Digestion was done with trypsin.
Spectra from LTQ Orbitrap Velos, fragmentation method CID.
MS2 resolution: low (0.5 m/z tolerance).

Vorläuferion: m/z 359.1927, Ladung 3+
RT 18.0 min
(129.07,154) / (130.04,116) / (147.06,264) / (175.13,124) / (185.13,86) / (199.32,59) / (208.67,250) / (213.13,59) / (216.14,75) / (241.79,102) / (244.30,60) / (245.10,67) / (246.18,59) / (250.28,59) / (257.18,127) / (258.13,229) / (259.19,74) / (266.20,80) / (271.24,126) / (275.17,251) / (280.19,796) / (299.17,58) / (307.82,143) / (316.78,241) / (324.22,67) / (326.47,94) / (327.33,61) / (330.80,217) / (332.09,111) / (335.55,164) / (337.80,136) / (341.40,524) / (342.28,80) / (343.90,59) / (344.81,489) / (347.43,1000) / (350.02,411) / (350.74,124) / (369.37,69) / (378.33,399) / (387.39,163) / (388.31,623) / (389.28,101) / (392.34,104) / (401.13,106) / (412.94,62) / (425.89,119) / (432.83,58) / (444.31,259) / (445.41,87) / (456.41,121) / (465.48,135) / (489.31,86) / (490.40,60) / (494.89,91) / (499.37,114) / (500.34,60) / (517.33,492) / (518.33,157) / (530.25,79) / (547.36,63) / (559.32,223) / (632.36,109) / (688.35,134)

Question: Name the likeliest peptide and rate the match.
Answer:
#1 SKEVDELQK (0.99)

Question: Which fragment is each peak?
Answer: 147.06 -> y1, 216.14 -> b2, 257.18 -> y2-H2O, 258.13 -> y2-NH3, 275.17 -> y2, 280.19 -> b5++, 316.78 -> y5++, 344.81 -> b6++, 388.31 -> y3, 389.28 -> y3 13C, 392.34 -> b7-H2O++, 444.31 -> b4, 445.41 -> b4 13C, 456.41 -> b8-H2O++, 465.48 -> b8++, 494.89 -> y8++, 517.33 -> y4, 518.33 -> y4 13C, 559.32 -> b5, 632.36 -> y5, 688.35 -> b6

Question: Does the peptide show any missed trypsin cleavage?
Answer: Cleavage did not occur after K2; the total is 1.

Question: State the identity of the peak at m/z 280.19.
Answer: m/z 280.19, ion b5++, the first 5 residues (SKEVD), charge 2+.

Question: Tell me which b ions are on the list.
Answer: b2, b4, b5, b6 and b8.

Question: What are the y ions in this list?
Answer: y1, y2, y3, y4, y5 and y8.